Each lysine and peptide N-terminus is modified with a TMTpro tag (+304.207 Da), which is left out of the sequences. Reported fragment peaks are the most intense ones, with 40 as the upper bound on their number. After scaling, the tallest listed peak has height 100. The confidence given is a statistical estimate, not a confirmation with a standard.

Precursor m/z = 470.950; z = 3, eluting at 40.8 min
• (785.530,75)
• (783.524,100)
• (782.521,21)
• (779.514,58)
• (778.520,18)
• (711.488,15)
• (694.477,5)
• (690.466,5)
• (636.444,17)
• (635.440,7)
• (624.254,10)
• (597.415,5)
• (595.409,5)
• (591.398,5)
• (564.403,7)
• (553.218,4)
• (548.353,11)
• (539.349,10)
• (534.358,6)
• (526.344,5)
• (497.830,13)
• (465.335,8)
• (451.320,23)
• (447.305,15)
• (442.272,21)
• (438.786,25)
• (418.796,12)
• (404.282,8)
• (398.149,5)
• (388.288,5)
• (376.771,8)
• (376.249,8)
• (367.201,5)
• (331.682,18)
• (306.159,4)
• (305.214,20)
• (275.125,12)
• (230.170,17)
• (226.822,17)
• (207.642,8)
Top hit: HYGANIK
Confidence: fairly confident, 90%
Alternatives: none
Modified residues: only the fixed ones | Elemental formula: C52[13C]14H105N13[15N]4O16 | Calculated mass: 1409.8276 Da | Share of listed intensity explained: 15% | Observed mass: 1409.828 Da | Order not fixed by the main ion series: Y2-G3
Matched peaks:
m/z 305.214: tag ion
m/z 331.682: b3(2+)
m/z 367.201: b4(2+)
m/z 442.272: b1
m/z 451.320: y1
m/z 564.403: y2

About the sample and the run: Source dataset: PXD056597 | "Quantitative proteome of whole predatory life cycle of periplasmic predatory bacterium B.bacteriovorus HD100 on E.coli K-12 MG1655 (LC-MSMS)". The sample under study is from Bdellovibrio bacteriovorus HD100. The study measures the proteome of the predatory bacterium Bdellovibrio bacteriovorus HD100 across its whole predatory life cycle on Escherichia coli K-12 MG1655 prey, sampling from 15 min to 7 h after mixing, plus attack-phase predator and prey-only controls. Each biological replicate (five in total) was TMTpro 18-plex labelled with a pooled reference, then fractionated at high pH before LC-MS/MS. Recorded for this sample: strain: HD100 and K-12 MG1655; material: cell pellet; genotype: wild type; medium: Ca/HEPES buffer. Digested with trypsin. The instrument used was Orbitrap Fusion Lumos.